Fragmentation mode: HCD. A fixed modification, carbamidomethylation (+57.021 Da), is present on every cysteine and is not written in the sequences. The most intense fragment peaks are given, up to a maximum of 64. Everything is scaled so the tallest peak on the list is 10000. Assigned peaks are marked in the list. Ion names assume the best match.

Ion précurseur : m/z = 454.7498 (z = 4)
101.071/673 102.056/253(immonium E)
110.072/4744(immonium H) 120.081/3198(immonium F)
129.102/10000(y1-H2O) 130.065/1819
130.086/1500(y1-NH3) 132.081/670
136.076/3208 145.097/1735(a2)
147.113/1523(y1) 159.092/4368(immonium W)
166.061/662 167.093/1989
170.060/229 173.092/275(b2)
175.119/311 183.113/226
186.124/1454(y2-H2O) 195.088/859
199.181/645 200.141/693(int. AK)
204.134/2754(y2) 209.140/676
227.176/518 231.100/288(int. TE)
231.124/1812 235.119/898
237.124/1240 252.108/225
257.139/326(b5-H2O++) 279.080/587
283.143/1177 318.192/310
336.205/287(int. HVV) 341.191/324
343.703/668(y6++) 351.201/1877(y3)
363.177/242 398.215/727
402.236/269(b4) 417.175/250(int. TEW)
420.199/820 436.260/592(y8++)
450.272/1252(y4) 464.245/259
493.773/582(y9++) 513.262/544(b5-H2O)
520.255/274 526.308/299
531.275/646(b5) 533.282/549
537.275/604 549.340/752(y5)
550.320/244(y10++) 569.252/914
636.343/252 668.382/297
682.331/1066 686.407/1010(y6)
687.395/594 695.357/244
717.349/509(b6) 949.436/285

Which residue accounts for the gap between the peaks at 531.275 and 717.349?
The residue mass of tryptophan (W) is 186.079, which matches the gap of 186.074.

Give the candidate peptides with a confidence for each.
TAKTEWLDGKHVVFGK (almost certain)

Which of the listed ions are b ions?
b2, b4, b5 and b6.

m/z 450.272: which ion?
Peak m/z 450.272 -> y4: the last 4 residues (VFGK), charge 1+.

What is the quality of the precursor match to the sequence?
theoretical_mz=454.7493; error=+1.2 ppm.

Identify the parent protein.
Peptidyl-prolyl cis-trans isomerase A (PPIA, P62937), residues 116 to 131.